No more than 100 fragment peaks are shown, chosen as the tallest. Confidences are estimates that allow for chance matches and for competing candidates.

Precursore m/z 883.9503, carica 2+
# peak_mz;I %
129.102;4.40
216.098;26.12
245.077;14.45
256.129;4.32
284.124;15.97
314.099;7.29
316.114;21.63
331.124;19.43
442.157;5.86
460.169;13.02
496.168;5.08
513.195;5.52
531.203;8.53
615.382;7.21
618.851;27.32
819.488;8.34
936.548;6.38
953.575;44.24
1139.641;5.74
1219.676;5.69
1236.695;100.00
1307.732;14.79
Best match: unidentified
Neutral mass: 1765.886 Da

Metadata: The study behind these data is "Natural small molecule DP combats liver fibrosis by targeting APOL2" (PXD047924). The sample analysed here came from Homo sapiens. The sample: strain: LX-2; material: hepatic stellate cell lysate (in vitro labeling); comparison: 10 µM DP-PT probe versus no-probe control. The proteins had been digested by trypsin. Spectra from Q Exactive, fragmentation method HCD.